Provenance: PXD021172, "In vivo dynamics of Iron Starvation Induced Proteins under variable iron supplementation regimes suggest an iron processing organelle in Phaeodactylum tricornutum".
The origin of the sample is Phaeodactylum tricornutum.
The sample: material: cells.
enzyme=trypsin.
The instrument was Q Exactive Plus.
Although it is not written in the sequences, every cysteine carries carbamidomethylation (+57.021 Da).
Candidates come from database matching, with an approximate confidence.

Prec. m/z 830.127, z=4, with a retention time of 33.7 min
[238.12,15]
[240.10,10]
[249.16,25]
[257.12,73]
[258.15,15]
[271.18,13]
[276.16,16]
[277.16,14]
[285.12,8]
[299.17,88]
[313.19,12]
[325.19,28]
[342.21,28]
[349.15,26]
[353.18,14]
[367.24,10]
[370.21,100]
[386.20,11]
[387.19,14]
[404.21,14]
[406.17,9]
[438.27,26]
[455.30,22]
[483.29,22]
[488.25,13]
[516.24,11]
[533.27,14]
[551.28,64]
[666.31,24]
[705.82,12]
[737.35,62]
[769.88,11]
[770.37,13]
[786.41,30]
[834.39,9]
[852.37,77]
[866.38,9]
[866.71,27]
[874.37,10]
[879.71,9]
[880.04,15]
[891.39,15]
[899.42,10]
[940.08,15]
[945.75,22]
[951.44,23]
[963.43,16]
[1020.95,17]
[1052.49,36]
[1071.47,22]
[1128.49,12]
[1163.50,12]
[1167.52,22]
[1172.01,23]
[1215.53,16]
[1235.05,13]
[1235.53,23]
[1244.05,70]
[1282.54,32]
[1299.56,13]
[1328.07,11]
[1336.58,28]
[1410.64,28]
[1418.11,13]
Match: IGQAIYGQGSSNTDEEEKKDDTVDADFQEK - 0.99
PTMs: none | Chemical formula: C138H213N37O58 | Monoisotopic mass: 3316.4855 Da | Intensity explained: 84% | Bonds covered: 24 of 29 | From protein: Molecular chaperone DnaK (PTTT1_LOCUS3338, A0A8J9T522) | Species: Phaeodactylum tricornutum
Fragment assignments:
249.16 → internal-IY-CO
257.12 → internal-GQA
258.15 → y2-H2O+
271.18 → a3+
276.16 → y2+
277.16 → internal-IY
299.17 → b3+
313.19 → internal-QAI
342.21 → a4+
349.15 → internal-YGQ
353.18 → b4-NH3+
370.21 → b4+
386.20 → y3-H2O+
387.19 → y3-NH3+
404.21 → y3+
406.17 → internal-YGQG
455.30 → a5+
483.29 → b5+
533.27 → y4-H2O+
551.28 → y4+
666.31 → y5+
705.82 → y12++
737.35 → y6+
769.88 → y13++
770.37 → y13++ iso1
834.39 → y14++
852.37 → y7+
891.39 → y24+++
945.75 → y25+++
951.44 → y8+
963.43 → y16++
1020.95 → y17++
1052.49 → y9+
1071.47 → y18++
1128.49 → y19++
1163.50 → y20-NH3++
1167.52 → y10+
1172.01 → y20++
1215.53 → y21++
1235.05 → y22-H2O++
1235.53 → y22-NH3++
1244.05 → y22++
1282.54 → y11+
1299.56 → y23-NH3++
1328.07 → y24-NH3++
1336.58 → y24++
1410.64 → y12+
1418.11 → y25++